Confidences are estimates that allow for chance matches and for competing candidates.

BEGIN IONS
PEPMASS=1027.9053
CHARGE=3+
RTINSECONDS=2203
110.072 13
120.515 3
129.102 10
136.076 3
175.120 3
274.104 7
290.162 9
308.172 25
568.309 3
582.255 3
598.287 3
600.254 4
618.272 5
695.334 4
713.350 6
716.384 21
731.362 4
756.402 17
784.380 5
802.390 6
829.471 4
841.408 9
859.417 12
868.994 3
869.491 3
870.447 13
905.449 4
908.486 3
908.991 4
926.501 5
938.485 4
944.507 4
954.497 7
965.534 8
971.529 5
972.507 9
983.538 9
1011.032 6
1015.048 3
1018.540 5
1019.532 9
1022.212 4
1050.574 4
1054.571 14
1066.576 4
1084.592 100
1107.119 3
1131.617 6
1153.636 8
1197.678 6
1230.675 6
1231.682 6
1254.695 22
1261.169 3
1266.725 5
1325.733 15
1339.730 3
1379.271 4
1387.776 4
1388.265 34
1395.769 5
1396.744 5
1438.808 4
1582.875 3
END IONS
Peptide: GLHPSGLQDILVN[+0.9840]NVKELVALNPEVQGAR
Assignment confidence: 60%
Lower-ranked matches: GLHPSGLQDILVNN[+0.9840]VKELVALNPEVQGAR 30%; GLHPSGLQDILVNNVKELVALNPEVQGAR via the M+1 peak 5%
Protein match: Large ribosomal subunit protein eL32 (rpl32e, Q6LXD6)
Residues: 69-97
Labelled peaks (best match):
- imm. H, 110.072
- y1, 175.120
- b3-H2O, 290.162
- b3, 308.172
- y11-H2O^2, 568.309
- int(PSGLQD), 598.287
- y7, 756.402
- y16^2, 868.994
- y16^2 iso1, 869.491
- y8, 870.447
- b9, 905.449
- b17^2, 908.486
- b17^2 iso1, 908.991
- y17^2, 926.501
- y9-H2O, 965.534
- y9, 983.538
- b10, 1018.540
- precursor-NH3^3, 1022.212
- y10, 1054.571
- b11, 1131.617
- y11, 1153.636
- b12, 1230.675
- b12 iso1, 1231.682
- y12, 1266.725
- y26^2, 1387.776
- y13, 1395.769

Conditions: The study's record names Nitratidesulfovibrio vulgaris str. Hildenborough and Methanococcus maripaludis S2. Sample conditions: treatment: monoculture; material: whole cells; medium: CCMA medium, anaerobic, 37 °C; time: stationary phase. Proteins were digested with trypsin. Peptides were fragmented with HCD and the spectra were recorded on Orbitrap Exploris 480.